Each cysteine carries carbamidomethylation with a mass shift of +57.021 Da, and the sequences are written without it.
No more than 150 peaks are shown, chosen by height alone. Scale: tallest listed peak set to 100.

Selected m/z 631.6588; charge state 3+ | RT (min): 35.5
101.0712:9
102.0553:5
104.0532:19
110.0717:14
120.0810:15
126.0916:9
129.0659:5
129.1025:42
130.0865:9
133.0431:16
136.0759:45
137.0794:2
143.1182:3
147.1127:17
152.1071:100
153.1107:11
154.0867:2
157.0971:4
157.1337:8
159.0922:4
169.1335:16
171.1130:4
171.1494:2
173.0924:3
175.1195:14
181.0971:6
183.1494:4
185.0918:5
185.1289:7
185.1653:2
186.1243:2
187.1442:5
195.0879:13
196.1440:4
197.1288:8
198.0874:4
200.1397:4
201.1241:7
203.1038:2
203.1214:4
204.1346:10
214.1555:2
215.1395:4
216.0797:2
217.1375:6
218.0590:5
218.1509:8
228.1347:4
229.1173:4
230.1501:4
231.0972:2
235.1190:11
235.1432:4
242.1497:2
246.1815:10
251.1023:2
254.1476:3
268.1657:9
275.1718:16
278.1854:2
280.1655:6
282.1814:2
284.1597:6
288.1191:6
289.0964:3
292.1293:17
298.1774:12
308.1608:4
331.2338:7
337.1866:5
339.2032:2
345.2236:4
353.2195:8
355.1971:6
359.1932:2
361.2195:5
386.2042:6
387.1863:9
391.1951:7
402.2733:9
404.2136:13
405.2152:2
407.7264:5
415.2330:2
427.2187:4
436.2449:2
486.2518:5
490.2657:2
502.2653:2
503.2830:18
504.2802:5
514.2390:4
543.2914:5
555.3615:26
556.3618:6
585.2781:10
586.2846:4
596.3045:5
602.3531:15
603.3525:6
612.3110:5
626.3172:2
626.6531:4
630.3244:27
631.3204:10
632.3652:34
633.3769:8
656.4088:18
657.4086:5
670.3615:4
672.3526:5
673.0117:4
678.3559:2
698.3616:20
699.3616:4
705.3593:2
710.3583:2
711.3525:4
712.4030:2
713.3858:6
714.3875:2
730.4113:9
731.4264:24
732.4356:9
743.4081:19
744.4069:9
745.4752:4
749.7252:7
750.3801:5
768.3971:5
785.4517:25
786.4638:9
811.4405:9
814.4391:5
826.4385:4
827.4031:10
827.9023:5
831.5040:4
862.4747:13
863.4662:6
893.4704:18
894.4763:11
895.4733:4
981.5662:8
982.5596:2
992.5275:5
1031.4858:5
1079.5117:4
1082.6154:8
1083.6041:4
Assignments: 147.11 [y1 +K]; 246.18 [y2 +V]; 402.27 [y4 +GV]; 731.43 [y7 +VTE]; 862.47 [y8 +M]; 1079.51 [y10 +GC]; 185.09 [b2 +SP]; 355.20 [b3 +K[Acetyl]]; 502.27 [b4 +F]; 743.41 [b7 +GAI]; 814.44 [b8 +A]; 407.73 [b8^2+]; 436.24 [b9^2+ +G]; 1031.49 [b10 +C]; 129.10 [y1-18]; 130.09 [y1-17]; 337.19 [b3-18]; 612.31 [b6-18]; 157.10 [a2]; 102.06 [Imm-E]; 104.05 [Imm-M]; 120.08 [Imm-F]; 126.09 [Imm-K(ac)-17]; 133.04 [Imm-C(cam)]; 143.12 [Imm-K(ac)]; 732.44 [y7 isotope]; 744.41 [b7 isotope]
Hits:
#1 SPK[Acetyl]FGAIAGCMVTEGVVK, probable, 90%
Mods: acetylation on K3
Calculated mass: 1891.9536 Da
Precursor mass error: +0.5 ppm
Intensity explained: 22%
Cleavages seen: 11 of 17
From protein: Translation initiation factor IF-2 (infB, P0A706)
Protein positions: 806-823
Organism: Escherichia coli
Measured neutral mass: 1891.955 Da
Residues the ladder does not order: S1-P2, G5-I7, V12-E14, G15-V16

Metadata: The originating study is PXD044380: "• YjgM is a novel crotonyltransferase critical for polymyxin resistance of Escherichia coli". Source organism: Escherichia coli. Sample conditions: material: whole-cell protein; genotype: wild type; extract: crotonyl-lysine peptide enrichment. Peptides were generated by digestion with trypsin. Acquisition details: instrument Q Exactive, fragmentation HCD.